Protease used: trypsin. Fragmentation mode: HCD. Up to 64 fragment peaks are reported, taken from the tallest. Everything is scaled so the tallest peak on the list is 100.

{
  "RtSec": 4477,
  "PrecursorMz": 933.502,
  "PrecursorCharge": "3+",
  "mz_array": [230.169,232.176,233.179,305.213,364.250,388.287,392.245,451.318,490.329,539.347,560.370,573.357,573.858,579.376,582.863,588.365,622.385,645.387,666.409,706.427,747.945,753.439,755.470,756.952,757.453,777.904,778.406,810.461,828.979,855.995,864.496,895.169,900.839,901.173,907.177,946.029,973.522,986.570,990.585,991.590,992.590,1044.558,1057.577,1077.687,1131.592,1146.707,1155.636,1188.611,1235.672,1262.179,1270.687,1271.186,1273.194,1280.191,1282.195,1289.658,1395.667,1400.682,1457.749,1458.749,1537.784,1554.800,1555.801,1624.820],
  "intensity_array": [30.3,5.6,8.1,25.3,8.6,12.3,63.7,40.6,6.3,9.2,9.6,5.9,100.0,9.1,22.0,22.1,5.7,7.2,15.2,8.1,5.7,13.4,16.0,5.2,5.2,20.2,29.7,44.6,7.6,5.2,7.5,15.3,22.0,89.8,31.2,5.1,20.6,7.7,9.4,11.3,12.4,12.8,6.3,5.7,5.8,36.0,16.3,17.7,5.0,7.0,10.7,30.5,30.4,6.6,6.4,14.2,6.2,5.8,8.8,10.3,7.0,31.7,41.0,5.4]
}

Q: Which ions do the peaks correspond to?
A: 305.213 [intact tag]; 364.250 [a1]; 392.245 [b1]; 451.318 [y1]; 490.329 [internal-GK(tmtpro)]; 539.347 [b5^2+]; 560.370 [a3]; 573.858 [b6-H3PO4^2+]; 579.376 [y2]; 588.365 [b3]; 622.385 [b7-H3PO4^2+]; 645.387 [b4]; 666.409 [y3]; 706.427 [b9-H3PO4^2+]; 753.439 [y4]; 756.952 [b10-H3PO4^2+]; 757.453 [b10-H3PO4^2+ isotope]; 777.904 [y13^2+]; 778.406 [y13^2+ isotope]; 810.461 [y5]; 828.979 [b12-H3PO4^2+]; 864.496 [b13-H3PO4^2+]; 900.839 [precursor-H3PO4^3+]; 946.029 [b14-H3PO4^2+]; 973.522 [y6]; 1044.558 [y7]; 1077.687 [b5]; 1131.592 [y8]; 1146.707 [b6-H3PO4]; 1188.611 [y9]; 1289.658 [y10]; 1457.749 [y12]; 1458.749 [y12 isotope]; 1537.784 [y13-NH3]; 1554.800 [y13]; 1555.801 [y13 isotope]

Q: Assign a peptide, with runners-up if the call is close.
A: (tmtpro)-SPVGK(tmtpro)S(ph)PPATGSAYGSSQK(tmtpro)
How sure: almost certain, 99%

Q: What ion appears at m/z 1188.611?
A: At m/z 1188.611: y9, corresponding to the last 9 residues (GSAYGSSQK), charge 1+.